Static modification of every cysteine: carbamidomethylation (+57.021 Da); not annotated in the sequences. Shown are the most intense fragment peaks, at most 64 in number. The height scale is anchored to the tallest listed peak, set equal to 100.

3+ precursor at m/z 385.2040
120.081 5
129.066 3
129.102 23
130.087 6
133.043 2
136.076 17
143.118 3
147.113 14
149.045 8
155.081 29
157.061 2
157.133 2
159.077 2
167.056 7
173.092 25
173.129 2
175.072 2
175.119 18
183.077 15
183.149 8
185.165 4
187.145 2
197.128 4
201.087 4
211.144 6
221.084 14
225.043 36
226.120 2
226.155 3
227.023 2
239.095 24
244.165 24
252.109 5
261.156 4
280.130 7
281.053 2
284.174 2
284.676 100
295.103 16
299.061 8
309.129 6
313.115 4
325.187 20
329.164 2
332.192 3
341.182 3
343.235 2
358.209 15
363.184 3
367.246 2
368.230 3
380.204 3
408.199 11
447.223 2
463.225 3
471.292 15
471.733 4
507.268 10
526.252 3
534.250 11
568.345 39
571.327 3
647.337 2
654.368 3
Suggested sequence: NHGVVLSDANK
Confidence: 0.90
Competing matches: none found
PTMs: none
Monoisotopic mass: 1152.5887 Da
Precursor error: +1.2 ppm
Share of listed intensity explained: 16%
Fragment ions:
129.10  y1-H2O
147.11  y1
408.20  b4
534.25  y5
507.27  b5
309.13  b3
130.09  y1-NH3
252.11  b2
261.16  y2
332.19  y3
380.20  a4
647.34  y6
447.22  y4

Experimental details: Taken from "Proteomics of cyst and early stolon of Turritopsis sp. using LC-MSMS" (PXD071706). Sample details: organism: Turritopsis sp; material: early stolon; treatment: mechanical injury. The proteins underwent trypsin digestion. Spectra from LTQ Orbitrap, fragmentation method HCD.